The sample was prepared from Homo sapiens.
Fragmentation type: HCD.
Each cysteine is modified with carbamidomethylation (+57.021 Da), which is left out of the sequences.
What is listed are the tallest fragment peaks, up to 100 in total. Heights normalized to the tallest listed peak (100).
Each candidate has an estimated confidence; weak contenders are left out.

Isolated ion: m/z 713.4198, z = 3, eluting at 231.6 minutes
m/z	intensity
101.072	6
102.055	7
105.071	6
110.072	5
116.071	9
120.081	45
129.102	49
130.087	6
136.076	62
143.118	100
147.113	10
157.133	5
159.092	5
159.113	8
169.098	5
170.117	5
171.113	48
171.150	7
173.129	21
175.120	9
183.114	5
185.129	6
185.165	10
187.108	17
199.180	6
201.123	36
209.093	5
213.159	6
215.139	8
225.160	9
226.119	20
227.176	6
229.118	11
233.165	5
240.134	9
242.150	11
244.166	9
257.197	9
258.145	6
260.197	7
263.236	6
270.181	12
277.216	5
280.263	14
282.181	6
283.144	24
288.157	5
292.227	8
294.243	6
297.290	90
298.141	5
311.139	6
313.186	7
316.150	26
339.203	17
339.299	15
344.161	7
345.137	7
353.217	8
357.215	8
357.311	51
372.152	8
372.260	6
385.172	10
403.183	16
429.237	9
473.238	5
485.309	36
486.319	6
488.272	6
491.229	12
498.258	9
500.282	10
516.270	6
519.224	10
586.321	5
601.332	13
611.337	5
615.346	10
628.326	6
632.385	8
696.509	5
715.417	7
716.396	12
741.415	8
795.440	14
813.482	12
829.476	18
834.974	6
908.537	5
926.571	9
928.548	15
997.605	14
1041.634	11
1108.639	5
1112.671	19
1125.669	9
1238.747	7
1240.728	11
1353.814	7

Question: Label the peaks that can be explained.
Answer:
y1 +P 116.071
y2 +K 244.166
y3 +K 372.260
y6 +GGE 615.346
y7 +T 716.396
y8 +L 829.476
y9 +V 928.548
y10 +L 1041.634
y11 +A 1112.671
y12 +Q 1240.728
y13 +L 1353.814
y16 2+ +SDI 834.974
b2 +GI 171.113
b3 +V 270.181
b4 +S 357.215
y4-H2O 2+ 242.150
b4-H2O 339.203
a2 143.118
internal SLS 288.157
internal LSD-H2O 298.141
internal LQA 313.186
internal LSD 316.150
internal SLSD 403.183
internal LSDI 429.237
Imm-Q 101.072
Imm-E 102.055

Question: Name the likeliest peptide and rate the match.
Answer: GIVSLSDILQALVLTGGEKKP
Estimated probability: 99%

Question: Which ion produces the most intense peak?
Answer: The peak at m/z 143.118 comes from a2, that is, the first 2 residues (GI), charge 1+, minus CO.

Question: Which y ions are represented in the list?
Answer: y1, y2, y3, y6, y7, y8, y9, y10, y11, y12, y13 and y16.

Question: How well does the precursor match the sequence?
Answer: The error is +0.8 ppm, given a calculated m/z of 713.4192.

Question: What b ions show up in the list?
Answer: b2, b3 and b4.